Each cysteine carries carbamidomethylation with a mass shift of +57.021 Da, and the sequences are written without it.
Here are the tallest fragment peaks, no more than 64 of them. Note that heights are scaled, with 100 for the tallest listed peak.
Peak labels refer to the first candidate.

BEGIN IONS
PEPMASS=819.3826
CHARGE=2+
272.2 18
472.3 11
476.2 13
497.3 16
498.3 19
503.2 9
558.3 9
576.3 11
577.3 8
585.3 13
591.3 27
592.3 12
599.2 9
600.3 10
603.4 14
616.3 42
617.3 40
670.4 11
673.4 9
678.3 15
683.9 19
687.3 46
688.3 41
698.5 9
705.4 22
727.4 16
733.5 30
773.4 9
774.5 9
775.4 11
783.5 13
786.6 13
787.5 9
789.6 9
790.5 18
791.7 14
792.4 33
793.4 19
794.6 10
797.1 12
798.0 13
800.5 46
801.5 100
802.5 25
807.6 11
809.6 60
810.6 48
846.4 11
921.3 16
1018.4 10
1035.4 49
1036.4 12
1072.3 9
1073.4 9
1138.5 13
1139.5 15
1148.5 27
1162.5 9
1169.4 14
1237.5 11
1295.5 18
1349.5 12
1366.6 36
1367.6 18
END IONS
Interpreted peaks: 476.2 is y4, 591.3 is y5, 678.3 is y6, 792.4 is y7, 921.3 is y8, 1035.4 is y9, 1148.5 is y10, 1295.5 is y11, 1366.6 is y12, 683.9 is y12^2, 733.5 is y13^2, 603.4 is b6, 846.4 is b8, 1162.5 is b11, 472.3 is b5-H2O, 585.3 is b6-H2O, 272.2 is y2 or b3, 1349.5 is b13-NH3 or y12-NH3, 592.3 is y5 13C, 793.4 is y7 13C, 1036.4 is y9 13C, 1367.6 is y12 13C
Plausible peptides:
  TAVAFLNENSDGM(+15.99)PR (0.99)
Error: -0.5 ppm
Explained intensity: 34%
Backbone bonds with an ion: 10 of 14
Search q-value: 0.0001

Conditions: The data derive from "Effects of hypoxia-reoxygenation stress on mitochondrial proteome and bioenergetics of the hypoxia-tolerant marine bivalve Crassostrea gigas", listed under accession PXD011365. Derived from Magallana gigas. Sample conditions: material: gill mitochondria; extract: phosphoprotein-enriched mitochondrial proteins. The proteins underwent trypsin digestion. MS2 resolution: low (0.5 m/z tolerance).